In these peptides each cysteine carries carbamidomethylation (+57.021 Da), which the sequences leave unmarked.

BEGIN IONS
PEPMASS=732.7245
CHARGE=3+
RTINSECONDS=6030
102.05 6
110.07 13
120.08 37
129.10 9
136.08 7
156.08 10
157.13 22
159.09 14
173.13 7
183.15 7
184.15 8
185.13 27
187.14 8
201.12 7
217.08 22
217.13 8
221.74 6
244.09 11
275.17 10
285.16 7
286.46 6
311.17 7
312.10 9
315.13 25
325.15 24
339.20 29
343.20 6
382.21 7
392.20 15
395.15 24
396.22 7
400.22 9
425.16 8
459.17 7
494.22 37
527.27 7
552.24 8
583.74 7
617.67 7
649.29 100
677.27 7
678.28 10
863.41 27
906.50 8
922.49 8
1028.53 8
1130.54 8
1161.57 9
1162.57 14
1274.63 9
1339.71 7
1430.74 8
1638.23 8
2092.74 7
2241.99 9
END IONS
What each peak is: 156.08 -> y1 +H, 392.20 -> y3 +HV, 552.24 -> y4 +C, 649.29 -> y5 +P, 325.15 -> y5(2+), 863.41 -> y7 +TI, 1161.57 -> y11, 1430.74 -> y14 +GVL, 185.13 -> b2 +IA, 922.49 -> b10, 157.13 -> a2, 244.09 -> int. AGD, 285.16 -> int. QGV, 315.13 -> int. AGDA, 339.20 -> int. PLQ, 395.15 -> int. PCH, 494.22 -> int. PCHV, 110.07 -> imm(H)
Proposed peptides:
1. IAGDAPLQGVLGGALTIPCHVH | highly likely
Modified residues: only the fixed ones
Matched intensity: 54%
From protein: Brevican core protein (BCAN, Q96GW7)
Protein's organism: Homo sapiens

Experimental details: The biological source of the sample is Homo sapiens. Fragment ions were generated by HCD.